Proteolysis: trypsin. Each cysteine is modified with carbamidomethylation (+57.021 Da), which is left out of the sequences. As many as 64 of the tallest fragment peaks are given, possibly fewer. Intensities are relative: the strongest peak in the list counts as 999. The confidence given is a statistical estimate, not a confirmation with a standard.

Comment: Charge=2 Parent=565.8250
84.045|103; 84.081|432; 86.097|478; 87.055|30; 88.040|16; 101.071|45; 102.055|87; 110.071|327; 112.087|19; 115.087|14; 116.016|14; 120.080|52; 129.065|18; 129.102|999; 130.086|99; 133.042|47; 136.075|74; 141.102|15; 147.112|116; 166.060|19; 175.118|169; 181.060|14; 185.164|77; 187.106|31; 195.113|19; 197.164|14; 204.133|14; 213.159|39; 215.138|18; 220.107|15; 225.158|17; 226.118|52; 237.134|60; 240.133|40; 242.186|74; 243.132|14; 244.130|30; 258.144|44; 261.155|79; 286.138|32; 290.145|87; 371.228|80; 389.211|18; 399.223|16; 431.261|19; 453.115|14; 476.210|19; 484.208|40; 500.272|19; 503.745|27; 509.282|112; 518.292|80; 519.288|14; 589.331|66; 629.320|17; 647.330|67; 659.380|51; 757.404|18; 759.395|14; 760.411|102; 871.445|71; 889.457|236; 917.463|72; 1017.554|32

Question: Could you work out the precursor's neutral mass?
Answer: Neutral mass = 2 × (m/z − 1.00728) = 1129.635 Da.

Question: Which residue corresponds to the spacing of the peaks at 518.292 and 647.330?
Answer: It works out to 129.038, which fits glutamate (E) (residue mass 129.043).

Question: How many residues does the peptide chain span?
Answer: Number of residues: 9.

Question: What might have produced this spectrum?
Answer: LKELEKENK - very high

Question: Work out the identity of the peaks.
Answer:
- 84.045: E-H2O immonium
- 84.081: K-NH3 immonium
- 86.097: L/I immonium
- 87.055: N immonium
- 102.055: E immonium
- 129.102: y1-H2O
- 130.086: y1-NH3
- 147.112: y1
- 225.158: b2-NH3
- 242.186: b2
- 244.130: y2-NH3
- 261.155: y2
- 371.228: b3
- 500.272: y8-H2O²⁺
- 509.282: y8²⁺
- 518.292: y4
- 629.320: y5-H2O
- 647.330: y5
- 760.411: y6
- 871.445: y7-H2O
- 889.457: y7
- 1017.554: y8